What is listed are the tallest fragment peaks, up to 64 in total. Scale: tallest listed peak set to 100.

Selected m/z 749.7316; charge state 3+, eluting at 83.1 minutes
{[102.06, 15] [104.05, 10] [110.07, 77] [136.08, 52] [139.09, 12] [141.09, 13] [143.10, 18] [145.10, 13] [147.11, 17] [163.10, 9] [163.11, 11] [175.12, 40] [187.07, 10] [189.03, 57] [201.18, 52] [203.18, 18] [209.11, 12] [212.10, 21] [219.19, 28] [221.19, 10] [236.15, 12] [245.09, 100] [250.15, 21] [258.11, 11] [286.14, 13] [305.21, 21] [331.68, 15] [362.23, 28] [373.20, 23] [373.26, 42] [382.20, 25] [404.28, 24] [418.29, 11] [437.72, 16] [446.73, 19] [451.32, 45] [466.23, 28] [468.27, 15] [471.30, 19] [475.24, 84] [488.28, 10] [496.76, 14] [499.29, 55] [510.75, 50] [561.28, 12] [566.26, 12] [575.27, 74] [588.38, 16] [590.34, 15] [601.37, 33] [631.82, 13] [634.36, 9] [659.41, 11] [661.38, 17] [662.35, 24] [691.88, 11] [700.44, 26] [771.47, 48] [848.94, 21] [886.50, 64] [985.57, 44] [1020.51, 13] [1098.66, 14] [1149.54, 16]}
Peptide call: (+304.21)-GHYTEGAELVDAVLDVVR
Conf.: 99%
Chemical formula: C92[13C]7H159N26[15N]O32
Theoretical neutral mass: 2246.1850 Da
Precursor error: -5.3 ppm
Intensity explained: 63%
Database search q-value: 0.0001
Residues whose order the peaks leave open: none
Matched peaks:
mz,ion
475.24,b6^2
110.07,Imm-H
575.27,b8^2
886.50,y8
499.29,b2
136.08,Imm-Y
510.75,b7^2
771.47,y7
985.57,y9
373.26,y3
175.12,y1
601.37,y5
362.23,b1
466.23,b6-H2O^2
700.44,y6
382.20,b4^2
662.35,b3
373.20,b4-H2O^2
250.15,b2^2
305.21,tag ion
446.73,b5^2
471.30,a2
1149.54,b8
437.72,b5-H2O^2
102.06,Imm-E
331.68,b3^2
1098.66,y10
1020.51,b7
631.82,b9^2
286.14,internal VDA
566.26,b8-H2O^2
258.11,internal EGA
187.07,internal EG
488.28,y4
634.36,a3

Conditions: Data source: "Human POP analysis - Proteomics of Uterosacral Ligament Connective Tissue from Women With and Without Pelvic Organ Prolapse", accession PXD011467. Species sampled: Homo sapiens. Conditions of this sample: material: uterosacral ligament connective tissue. Cleavage enzyme: trypsin. Data acquired on Q Exactive.